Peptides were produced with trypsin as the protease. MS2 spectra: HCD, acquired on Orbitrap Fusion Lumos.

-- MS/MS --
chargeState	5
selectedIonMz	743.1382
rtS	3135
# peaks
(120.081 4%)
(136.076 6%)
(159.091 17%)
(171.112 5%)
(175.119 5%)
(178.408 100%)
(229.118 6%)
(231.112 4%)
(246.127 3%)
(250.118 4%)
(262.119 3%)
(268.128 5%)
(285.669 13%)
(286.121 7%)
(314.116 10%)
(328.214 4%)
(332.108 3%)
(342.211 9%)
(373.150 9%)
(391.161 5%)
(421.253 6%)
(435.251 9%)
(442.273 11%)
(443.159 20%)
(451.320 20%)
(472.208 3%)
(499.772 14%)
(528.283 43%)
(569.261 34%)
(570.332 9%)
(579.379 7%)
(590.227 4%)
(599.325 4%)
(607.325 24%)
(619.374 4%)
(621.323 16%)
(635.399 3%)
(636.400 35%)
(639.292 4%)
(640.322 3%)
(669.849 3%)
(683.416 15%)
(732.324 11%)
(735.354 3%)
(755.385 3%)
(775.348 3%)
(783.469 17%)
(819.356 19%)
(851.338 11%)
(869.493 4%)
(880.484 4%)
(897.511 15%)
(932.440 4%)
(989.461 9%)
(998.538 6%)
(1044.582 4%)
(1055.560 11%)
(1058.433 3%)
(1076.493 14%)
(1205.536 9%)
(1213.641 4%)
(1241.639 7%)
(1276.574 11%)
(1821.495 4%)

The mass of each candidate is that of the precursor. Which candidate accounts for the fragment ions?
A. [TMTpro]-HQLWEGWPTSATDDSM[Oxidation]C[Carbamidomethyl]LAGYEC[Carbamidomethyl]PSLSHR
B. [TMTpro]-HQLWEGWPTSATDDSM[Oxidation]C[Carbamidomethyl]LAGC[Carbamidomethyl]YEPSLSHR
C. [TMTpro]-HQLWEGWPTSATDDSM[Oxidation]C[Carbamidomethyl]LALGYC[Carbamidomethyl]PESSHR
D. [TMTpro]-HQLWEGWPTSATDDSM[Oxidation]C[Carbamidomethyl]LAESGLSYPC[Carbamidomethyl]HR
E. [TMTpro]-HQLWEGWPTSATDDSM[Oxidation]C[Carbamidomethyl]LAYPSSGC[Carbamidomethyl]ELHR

D, peptide [TMTpro]-HQLWEGWPTSATDDSM[Oxidation]C[Carbamidomethyl]LAESGLSYPC[Carbamidomethyl]HR. The number of matched b and y ions is 19 for A, 19 for B, 18 for C, 25 for D and 18 for E.

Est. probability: 0.99
Peaks accounted for: {"imm(Y)": 136.076, "imm(W)": 159.091, "internal-GL": 171.112, "y(1)": 175.119, "b(2)²⁺": 285.669, "internal-TDD": 332.108, "b(3)²⁺": 342.211, "internal-WEG": 373.150, "b(4)²⁺": 435.251, "b(1)": 442.273, "y(3)": 472.208, "b(5)²⁺": 499.772, "b(6)²⁺": 528.283, "y(4)": 569.261, "b(2)": 570.332, "b(7)²⁺": 621.323, "b(8)²⁺": 669.849, "b(3)": 683.416, "y(5)": 732.324, "y(13)²⁺": 775.348, "y(6)": 819.356, "b(4)": 869.493, "y(7)": 932.440, "y(8)": 989.461, "b(5)": 998.538, "b(6)": 1055.560, "y(9)": 1076.493, "y(10)": 1205.536, "a(7)": 1213.641, "b(7)": 1241.639, "y(11)": 1276.574}